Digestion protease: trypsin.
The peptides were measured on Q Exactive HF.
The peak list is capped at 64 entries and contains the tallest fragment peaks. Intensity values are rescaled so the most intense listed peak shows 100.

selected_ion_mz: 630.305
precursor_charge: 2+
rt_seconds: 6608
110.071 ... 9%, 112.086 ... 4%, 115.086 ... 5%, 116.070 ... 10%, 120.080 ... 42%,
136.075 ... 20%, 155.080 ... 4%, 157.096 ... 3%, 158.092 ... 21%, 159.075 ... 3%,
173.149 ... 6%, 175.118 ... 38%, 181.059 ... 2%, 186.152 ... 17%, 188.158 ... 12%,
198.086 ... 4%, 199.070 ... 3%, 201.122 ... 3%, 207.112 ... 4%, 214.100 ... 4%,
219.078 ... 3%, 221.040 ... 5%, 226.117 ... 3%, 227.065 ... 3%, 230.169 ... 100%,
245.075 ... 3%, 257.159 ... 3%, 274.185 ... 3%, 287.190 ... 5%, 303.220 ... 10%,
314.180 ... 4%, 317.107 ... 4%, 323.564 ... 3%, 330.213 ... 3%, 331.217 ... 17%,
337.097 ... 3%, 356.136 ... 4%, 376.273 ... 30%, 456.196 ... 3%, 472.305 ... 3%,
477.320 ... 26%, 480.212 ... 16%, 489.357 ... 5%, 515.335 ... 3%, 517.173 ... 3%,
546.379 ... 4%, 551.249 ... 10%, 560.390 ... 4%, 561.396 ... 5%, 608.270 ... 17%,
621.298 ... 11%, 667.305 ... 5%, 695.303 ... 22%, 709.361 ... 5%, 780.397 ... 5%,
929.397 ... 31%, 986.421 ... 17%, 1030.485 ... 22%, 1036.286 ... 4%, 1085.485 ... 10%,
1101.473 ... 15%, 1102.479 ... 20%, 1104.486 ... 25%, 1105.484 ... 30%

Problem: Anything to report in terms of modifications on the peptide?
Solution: Yes; a TMT 6/10/11-plex tag on the N-terminus and methylthio (MMTS) blocking on C2.

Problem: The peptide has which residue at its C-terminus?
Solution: R, arginine.

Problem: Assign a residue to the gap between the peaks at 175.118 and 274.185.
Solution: Spacing 99.067 -> valine (V), residue mass 99.068.

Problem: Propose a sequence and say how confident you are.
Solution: (tmt)-TC(mmts)AGSFSGVR - firm

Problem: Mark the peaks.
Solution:
cleaved tag: 230.17
immonium F: 120.08
y1: 175.12
b7: 929.40
b5: 695.30
y1-NH3: 158.09
b4: 608.27
b1: 331.22
b8: 986.42
b2: 480.21
parent-H2O++: 621.30
a1: 303.22
b9: 1085.49
b3: 551.25
y8: 780.40
a5: 667.31
y7: 709.36
y3-NH3: 314.18
immonium R-NH3: 112.09
y9-H2O++: 456.20
y2-NH3: 257.16
y2: 274.19

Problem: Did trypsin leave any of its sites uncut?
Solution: No, none.